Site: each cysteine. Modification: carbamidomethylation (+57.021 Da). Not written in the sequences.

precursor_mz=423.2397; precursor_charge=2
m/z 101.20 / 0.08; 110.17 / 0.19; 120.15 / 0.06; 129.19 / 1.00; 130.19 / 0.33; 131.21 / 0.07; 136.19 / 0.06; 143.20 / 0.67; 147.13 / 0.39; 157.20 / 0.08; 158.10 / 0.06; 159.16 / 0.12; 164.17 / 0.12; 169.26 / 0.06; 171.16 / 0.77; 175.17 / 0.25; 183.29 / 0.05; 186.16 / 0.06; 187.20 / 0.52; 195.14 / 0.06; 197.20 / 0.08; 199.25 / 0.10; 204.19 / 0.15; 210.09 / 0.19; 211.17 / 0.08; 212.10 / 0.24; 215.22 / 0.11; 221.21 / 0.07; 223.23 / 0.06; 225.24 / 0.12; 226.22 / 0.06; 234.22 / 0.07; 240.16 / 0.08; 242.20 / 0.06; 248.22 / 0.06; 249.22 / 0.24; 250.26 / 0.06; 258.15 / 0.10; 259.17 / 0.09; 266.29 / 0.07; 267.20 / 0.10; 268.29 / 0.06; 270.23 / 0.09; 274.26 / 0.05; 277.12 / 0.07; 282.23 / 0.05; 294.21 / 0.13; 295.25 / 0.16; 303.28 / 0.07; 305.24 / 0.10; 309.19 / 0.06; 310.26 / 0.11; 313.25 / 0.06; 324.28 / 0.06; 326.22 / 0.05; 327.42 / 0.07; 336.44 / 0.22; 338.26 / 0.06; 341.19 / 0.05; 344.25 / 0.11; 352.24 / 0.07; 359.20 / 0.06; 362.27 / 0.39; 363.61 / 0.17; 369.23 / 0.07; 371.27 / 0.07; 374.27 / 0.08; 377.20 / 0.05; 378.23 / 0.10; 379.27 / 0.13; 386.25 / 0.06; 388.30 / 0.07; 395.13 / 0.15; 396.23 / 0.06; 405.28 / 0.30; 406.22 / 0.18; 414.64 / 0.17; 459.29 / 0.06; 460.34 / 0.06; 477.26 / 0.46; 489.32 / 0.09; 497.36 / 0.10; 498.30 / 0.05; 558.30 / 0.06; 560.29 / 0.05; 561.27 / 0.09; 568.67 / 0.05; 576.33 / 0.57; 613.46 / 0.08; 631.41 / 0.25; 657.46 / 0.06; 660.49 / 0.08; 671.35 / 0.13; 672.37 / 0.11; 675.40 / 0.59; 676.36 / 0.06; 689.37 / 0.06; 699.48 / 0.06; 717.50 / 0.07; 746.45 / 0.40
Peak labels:
147.13  y1
204.19  y2
305.24  y3
362.27  y4
477.26  y5
576.33  y6
675.40  y7
746.45  y8
171.16  b2
270.23  b3
369.23  b4
699.48  b8
129.19  y1-H2O
186.16  y2-H2O
344.25  y4-H2O
459.29  y5-H2O
558.30  y6-H2O
657.46  y7-H2O
143.20  a2
242.20  a3
676.36  y7 isotope
Putative IDs:
1. VAVVDGTGK, confident
Share of listed intensity explained: 42%
Bond coverage: 8 of 8
Precursor neutral mass: 844.465 Da
Stretches of unproven order: none

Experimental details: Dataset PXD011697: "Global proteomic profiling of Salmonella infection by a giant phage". The sample analysed here came from Salmonella phage SPN3US. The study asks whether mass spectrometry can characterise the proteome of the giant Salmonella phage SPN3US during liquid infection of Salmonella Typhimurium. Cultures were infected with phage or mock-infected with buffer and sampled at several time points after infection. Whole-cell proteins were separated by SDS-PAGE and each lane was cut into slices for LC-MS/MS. Sample details: material: cells; medium: M9CA medium with glucose. Protease used: trypsin. The peptides were measured on Orbitrap Fusion Lumos. The fragment scans are low resolution (about ±0.5 m/z).